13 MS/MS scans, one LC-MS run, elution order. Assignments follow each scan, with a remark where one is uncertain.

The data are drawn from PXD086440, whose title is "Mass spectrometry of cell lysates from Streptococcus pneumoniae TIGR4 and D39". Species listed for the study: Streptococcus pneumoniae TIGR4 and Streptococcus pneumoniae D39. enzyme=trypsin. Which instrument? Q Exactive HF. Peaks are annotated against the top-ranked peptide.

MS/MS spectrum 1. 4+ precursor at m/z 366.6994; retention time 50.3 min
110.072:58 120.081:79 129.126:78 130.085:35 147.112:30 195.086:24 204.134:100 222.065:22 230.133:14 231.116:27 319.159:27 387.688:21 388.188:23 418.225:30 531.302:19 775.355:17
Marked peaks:
147.112: y1
204.134: y2
319.159: y3
418.225: y4
130.085: y1-NH3
195.086: internal-HG
110.072: imm(H)
120.081: imm(F)
Peptide call: QFVNHGHILVDGK
Probability correct: 90%
Lower-ranked matches: none found
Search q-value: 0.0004
Measured neutral mass: 1462.768 Da

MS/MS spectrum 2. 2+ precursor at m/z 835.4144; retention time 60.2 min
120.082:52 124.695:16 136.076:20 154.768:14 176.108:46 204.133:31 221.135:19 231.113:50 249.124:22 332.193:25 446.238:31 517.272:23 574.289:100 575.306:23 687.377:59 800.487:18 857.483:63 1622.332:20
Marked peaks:
204.133: y2
332.193: y4
446.238: y5
517.272: y6
574.289: y7
687.377: y8
857.483: y10
249.124: b2
231.113: b2-H2O
120.082: imm(F)
136.076: imm(Y)
Peptide call: FTEGNTYGLIGANGAGK
Probability correct: 99%
Lower-ranked matches: none found
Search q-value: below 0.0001
Measured neutral mass: 1668.814 Da

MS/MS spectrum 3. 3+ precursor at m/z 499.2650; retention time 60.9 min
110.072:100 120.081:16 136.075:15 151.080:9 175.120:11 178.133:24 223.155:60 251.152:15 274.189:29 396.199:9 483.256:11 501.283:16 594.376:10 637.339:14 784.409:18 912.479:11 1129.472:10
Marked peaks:
175.120: y1
274.189: y2
637.339: y5
784.409: y6
912.479: y7
251.152: b2
483.256: y4-NH3
396.199: b3-H2O
223.155: a2
110.072: imm(H)
120.081: imm(F)
136.075: imm(Y)
Peptide call: HIYGIQFHPEVR
Probability correct: 99%
Lower-ranked matches: none found
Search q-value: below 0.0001
Measured neutral mass: 1494.773 Da

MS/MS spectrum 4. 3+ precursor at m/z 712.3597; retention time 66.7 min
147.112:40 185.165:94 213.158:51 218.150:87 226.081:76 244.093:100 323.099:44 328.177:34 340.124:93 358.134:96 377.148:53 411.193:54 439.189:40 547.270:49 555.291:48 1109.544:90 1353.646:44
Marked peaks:
147.112: y1
218.150: y2
547.270: y5
1109.544: y10
555.291: y10++
1353.646: y12
244.093: b2
358.134: b3
226.081: b2-H2O
340.124: b3-H2O
439.189: b4-H2O
185.165: internal-VL-CO
213.158: internal-VL
Peptide call: ENNVLVLDEPTNHLDVDAK
Probability correct: 90%
Lower-ranked matches: none found
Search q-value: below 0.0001
Measured neutral mass: 2134.057 Da

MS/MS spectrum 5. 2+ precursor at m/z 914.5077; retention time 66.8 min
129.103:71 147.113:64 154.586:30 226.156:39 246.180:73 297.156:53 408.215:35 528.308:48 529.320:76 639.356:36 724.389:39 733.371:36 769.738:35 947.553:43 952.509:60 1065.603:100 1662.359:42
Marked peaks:
147.113: y1
246.180: y2
947.553: y9
226.156: b2
639.356: b6
952.509: b9
1065.603: b10
129.103: y1-H2O
733.371: b14-H2O++
297.156: internal-PAQ
Peptide call: KPAQVDIEAISETTVVK
Probability correct: 90%
Lower-ranked matches: none found
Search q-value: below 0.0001
Measured neutral mass: 1827.001 Da

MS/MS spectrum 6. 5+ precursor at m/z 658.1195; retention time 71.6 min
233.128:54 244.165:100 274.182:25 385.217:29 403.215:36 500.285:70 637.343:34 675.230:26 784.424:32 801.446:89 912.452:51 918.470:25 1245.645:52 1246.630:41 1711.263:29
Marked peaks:
500.285: y4
637.343: y5
784.424: y6
912.452: y7
1245.645: y10
918.470: y15++
385.217: y3-H2O
675.230: b7-H2O
Peptide call: TGTSADC(cam)PYAAIENPDKHIYGIQFHPEVR
Probability correct: 60%
Lower-ranked matches: none found
Measured neutral mass: 3285.561 Da

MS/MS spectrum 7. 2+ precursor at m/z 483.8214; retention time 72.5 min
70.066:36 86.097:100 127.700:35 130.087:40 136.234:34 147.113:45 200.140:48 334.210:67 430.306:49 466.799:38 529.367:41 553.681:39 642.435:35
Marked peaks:
147.113: y1
430.306: y4
529.367: y5
130.087: y1-NH3
70.066: imm(P)
86.097: imm(L/I)
Peptide call: NPILVGILK
Probability correct: 80%
Lower-ranked matches: none found
Measured neutral mass: 965.628 Da

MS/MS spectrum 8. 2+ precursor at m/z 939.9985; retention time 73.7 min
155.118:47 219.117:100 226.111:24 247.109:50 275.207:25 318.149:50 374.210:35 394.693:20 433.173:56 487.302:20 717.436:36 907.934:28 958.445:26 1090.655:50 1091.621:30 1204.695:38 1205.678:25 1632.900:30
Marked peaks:
275.207: y2
1090.655: y9
1204.695: y10
1632.900: y14
247.109: b2
318.149: b3
433.173: b4
219.117: a2
374.210: internal-PYI
Peptide call: M(ox)VADLENPYILITDKK
Probability correct: 90%
Lower-ranked matches: none found
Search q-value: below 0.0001
Measured neutral mass: 1877.982 Da

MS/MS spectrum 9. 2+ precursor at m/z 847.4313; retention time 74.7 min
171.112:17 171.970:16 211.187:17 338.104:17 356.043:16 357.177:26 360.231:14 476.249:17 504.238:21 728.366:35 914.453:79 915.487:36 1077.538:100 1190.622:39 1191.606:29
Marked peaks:
728.366: y6
914.453: y8
1077.538: y9
1190.622: y10
171.112: b2
357.177: b4
504.238: b5
476.249: a5
Peptide call: IGADFLYSVSTLHDR
Probability correct: 90%
Lower-ranked matches: none found
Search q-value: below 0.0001
Measured neutral mass: 1692.848 Da

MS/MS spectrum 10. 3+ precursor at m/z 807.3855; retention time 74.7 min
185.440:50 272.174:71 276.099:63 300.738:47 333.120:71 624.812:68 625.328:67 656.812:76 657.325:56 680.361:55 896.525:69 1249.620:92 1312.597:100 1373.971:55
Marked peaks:
656.812: y13++
276.099: b2
333.120: b3
Peptide call: M(ox)QGFDTLWLPGM(ox)DHAGIATQAK
Probability correct: 60%
Lower-ranked matches: none found
Measured neutral mass: 2419.135 Da

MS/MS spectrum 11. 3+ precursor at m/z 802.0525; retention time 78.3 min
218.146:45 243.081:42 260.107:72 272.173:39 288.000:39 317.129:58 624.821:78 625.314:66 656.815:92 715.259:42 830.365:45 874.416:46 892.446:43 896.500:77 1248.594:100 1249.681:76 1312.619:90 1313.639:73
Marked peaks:
218.146: y2
896.500: y9
1312.619: y13
656.815: y13++
260.107: b2
317.129: b3
624.821: y13-CH4SO++
243.081: b2-NH3
Peptide call: MQGFDTLWLPGM(ox)DHAGIATQAK
Probability correct: 60%
Lower-ranked matches: none found
Measured neutral mass: 2403.136 Da

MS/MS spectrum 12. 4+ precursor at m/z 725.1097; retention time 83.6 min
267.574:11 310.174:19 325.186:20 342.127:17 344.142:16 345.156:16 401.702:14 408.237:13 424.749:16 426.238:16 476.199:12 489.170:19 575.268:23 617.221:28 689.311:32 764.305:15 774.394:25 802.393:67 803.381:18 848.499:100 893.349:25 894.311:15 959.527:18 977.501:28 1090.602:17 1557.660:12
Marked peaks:
310.174: y2
848.499: y7
424.749: y7++
1090.602: y9
476.199: b4
575.268: b5
689.311: b7
345.156: b7++
802.393: b8
401.702: b8++
959.527: y8-H2O
344.142: b3-H2O
325.186: internal-PLN
342.127: internal-PED
617.221: internal-PEDM(ox)Q
Peptide call: SHHNVGGLPEDM(ox)QFELIEPLNTLYK
Probability correct: 90%
Lower-ranked matches: none found
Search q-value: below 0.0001
Measured neutral mass: 2896.410 Da

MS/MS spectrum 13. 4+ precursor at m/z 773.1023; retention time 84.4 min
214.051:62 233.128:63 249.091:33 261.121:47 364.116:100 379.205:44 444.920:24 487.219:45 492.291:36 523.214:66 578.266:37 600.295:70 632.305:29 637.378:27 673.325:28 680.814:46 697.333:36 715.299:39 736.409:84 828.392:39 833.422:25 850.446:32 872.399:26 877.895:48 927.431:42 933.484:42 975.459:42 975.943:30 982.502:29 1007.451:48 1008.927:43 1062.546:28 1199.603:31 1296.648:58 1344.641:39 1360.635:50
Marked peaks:
379.205: y3
492.291: y4
736.409: y6
850.446: y7
632.305: y10++
1360.635: y11
680.814: y11++
1007.451: y16++
249.091: b2
364.116: b3
833.422: y7-NH3
933.484: y8-CH4SO
600.295: y10-CH4SO++
1296.648: y11-CH4SO
578.266: b11-H2O++
523.214: internal-PYFD
Peptide call: TM(ox)DIGGDKELPYFDMPHEM(ox)NPFLGFR
Probability correct: 85%
Lower-ranked matches: none found
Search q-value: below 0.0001
Measured neutral mass: 3088.380 Da